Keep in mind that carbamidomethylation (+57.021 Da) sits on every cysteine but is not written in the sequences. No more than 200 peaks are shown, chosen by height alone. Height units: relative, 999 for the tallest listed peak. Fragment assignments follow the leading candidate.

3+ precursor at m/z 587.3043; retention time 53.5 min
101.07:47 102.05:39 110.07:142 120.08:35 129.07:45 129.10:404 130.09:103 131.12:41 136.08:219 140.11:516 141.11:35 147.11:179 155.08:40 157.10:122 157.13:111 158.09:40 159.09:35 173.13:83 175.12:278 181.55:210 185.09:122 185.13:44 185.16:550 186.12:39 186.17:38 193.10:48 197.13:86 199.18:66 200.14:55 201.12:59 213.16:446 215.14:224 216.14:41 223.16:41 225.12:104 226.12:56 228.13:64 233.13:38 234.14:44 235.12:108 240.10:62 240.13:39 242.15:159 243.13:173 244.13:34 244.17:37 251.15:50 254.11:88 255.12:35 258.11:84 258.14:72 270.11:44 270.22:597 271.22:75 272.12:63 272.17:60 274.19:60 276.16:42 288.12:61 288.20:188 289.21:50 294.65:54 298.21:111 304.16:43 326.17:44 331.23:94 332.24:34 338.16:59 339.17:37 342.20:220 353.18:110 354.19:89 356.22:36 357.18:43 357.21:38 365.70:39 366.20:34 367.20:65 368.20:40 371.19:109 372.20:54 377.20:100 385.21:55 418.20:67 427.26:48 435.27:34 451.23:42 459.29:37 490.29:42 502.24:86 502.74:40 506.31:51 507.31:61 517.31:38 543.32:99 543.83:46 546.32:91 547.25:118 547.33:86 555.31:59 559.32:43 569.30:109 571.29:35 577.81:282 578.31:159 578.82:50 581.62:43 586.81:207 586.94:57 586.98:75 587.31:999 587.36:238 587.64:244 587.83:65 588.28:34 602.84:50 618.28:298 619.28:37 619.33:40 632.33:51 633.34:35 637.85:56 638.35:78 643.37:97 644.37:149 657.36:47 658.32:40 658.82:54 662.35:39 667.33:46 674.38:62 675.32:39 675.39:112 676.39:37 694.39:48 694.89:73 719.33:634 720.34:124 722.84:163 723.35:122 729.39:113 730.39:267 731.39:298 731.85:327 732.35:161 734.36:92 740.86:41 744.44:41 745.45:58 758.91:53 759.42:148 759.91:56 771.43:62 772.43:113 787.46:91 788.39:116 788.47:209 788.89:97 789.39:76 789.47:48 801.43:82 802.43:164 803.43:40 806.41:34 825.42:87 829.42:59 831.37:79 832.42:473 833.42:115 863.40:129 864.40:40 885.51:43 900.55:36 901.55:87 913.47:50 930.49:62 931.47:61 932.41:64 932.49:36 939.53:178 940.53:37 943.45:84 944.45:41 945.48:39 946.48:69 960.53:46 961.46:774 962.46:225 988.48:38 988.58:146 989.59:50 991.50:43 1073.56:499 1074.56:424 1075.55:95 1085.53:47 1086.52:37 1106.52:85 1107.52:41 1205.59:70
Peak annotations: 147.11 y1+ +K | 276.16 y2+ +E | 377.20 y3+ +T | 490.29 y4+ +I | 619.33 y5+ +E | 734.36 y6+ +D | 863.40 y7+ +E | 991.50 y8+ +K | 1106.52 y9+ +D | 1205.59 y10+ +V | 667.33 y11++ +Q | 731.85 y12++ +E | 788.39 y13++ +I | 298.21 b2+ +K[+56.0262]I | 427.26 b3+ +E | 555.31 b4+ +Q | 385.21 b6++ +VD | 571.29 b9++ +KED | 129.10 y1-H2O+ | 130.09 y1-NH3+ | 258.14 y2-H2O+ | 658.32 y11-H2O++ | 658.82 y11-NH3++ | 722.84 y12-H2O++ | 157.13 a1+ | 270.22 a2+ | 101.07 imm Q | 102.05 imm E | 271.22 a2+ 13C | 723.35 y12-H2O++ 13C | 732.35 y12++ 13C | 788.89 y13++ 13C | 789.39 y13++ 13C2 | 864.40 y7+ 13C | 1107.52 y9+ 13C
Sequence: K[+56.0262]IEQVDKEDEITEK (prob. 0.75)

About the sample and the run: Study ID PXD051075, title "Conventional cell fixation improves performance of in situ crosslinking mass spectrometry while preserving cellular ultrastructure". Organisms in this study: Escherichia coli and Homo sapiens. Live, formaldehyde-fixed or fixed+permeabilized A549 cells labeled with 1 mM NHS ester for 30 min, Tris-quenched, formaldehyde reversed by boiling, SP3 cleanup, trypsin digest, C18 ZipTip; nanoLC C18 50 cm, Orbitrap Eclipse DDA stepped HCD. The sample: strain: A549; material: cells; treatment: 4% formaldehyde fixation; dose: 1 mM labeling reagent; time: 30 min labeling; medium: Ham's F-12K with 10% FBS. Protease used: trypsin. Spectra from Orbitrap Eclipse, fragmentation method HCD.